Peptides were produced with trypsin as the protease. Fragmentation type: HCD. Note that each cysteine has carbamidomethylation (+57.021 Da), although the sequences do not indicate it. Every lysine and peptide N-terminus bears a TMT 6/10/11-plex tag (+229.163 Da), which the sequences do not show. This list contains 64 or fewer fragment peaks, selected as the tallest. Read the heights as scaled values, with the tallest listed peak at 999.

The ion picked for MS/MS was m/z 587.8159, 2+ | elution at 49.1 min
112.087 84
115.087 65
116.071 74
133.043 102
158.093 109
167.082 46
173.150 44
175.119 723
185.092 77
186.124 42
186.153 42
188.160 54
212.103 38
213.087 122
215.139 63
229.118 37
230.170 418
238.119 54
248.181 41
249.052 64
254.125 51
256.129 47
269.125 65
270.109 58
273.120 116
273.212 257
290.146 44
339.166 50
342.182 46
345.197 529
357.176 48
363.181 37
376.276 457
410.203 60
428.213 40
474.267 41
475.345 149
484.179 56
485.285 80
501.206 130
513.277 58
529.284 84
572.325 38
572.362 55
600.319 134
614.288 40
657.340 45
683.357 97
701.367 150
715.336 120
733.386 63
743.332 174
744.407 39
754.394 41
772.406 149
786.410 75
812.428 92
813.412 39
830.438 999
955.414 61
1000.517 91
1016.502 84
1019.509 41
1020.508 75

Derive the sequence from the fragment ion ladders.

Since the precursor at m/z 587.8159 has charge 2+, its neutral mass is 1173.617 Da.

y-ion series, C-terminus onward, starting at 19.018 (water plus a proton):
y1 175.119: +156.101 = R
y2 290.146: +115.027 = D
y4 474.267: +184.121 = a gap that could be A + L/I
y ion 733.386: +259.119 = a gap that could be C(+57.02) + V, or M + Q
y ion 830.438: +97.052 = P
The gap from the last y ion to the whole peptide (MH+) is 344.19, which corresponds to D with the terminal +229.16

b ladder from the N-terminus, baseline proton = 1.007:
b1 345.197: +344.190 = D with the terminal +229.16
b3 529.284: +184.087 = a gap that could be P + S
b4 600.319: +71.035 = A
b5 701.367: +101.048 = T
b6 772.406: +71.039 = A
b8 1000.517: +228.111 = a gap that could be D + L/I, or E + V, or M + P
From the final b ion to the whole peptide (MH+ minus water): 156.10 = R

Across the two ladders, b 529.284 to the complement of y 733.386: 87.04 = S
Across the two ladders, b 772.406 to the complement of y 290.146: 113.08 = L/I

The peptide in the match is DPSATALDR, at 1173.619 Da by calculation. Caveat: nothing in these steps tells L from I.

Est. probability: 99%
Marked peaks: 175.119 y1 | 290.146 y2 | 474.267 y4 | 733.386 y7 | 830.438 y8 | 345.197 b1 | 529.284 b3 | 600.319 b4 | 701.367 b5 | 772.406 b6 | 1000.517 b8 | 158.093 y1-NH3 | 273.120 y2-NH3 | 812.428 y8-H2O | 813.412 y8-NH3 | 683.357 b5-H2O | 754.394 b6-H2O | 572.325 a4 | 744.407 a6 | 167.082 internal-PS-H2O | 185.092 internal-PS | 229.118 internal-LD | 238.119 internal-PSA-H2O | 256.129 internal-PSA | 357.176 internal-PSAT | 428.213 internal-PSATA | 112.087 imm(R-NH3) | 230.170 cleaved tag